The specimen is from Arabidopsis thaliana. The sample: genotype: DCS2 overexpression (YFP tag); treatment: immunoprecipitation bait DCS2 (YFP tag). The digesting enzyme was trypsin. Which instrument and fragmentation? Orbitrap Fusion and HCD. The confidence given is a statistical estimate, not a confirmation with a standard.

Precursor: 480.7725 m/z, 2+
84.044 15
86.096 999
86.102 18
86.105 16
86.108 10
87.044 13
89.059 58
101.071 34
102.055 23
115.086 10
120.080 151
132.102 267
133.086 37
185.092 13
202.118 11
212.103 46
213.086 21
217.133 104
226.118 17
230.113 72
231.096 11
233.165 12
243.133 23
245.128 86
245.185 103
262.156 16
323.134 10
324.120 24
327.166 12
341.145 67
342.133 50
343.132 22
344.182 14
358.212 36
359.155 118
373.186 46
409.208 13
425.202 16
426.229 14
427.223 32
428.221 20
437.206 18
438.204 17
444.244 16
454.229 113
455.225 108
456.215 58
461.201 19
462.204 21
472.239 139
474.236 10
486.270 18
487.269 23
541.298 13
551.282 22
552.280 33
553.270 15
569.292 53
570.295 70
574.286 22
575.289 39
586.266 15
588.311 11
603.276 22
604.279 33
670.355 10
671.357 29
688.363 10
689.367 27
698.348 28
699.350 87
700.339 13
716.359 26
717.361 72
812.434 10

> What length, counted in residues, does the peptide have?
Length: 8 residues.

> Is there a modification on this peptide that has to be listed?
No reportable modification.

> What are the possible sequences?
QTELPFLL
Confidence: 99%
Also possible: -

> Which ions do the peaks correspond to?
- 84.044: E-H2O immonium
- 86.096: L/I immonium
- 101.071: a1
- 102.055: E immonium
- 120.080: F immonium
- 132.102: y1
- 202.118: a2
- 212.103: b2-H2O
- 213.086: b2-NH3
- 217.133: internal PF-CO
- 230.113: b2
- 231.096: internal TE
- 243.133: internal EL
- 245.128: internal PF
- 245.185: y2
- 341.145: b3-H2O
- 342.133: b3-NH3
- 344.182: internal TEL
- 358.212: internal LPF
- 359.155: b3
- 444.244: a4
- 454.229: b4-H2O
- 472.239: b4
- 541.298: a5
- 551.282: b5-H2O
- 569.292: b5
- 688.363: a6
- 698.348: b6-H2O
- 716.359: b6

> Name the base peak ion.
m/z 86.096 represents L/I immonium, namely the immonium ion of leucine or isoleucine.

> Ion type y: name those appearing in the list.
y1 and y2.

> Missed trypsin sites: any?
No.

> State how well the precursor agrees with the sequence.
-2.4 ppm, based on a calculated m/z of 480.7737.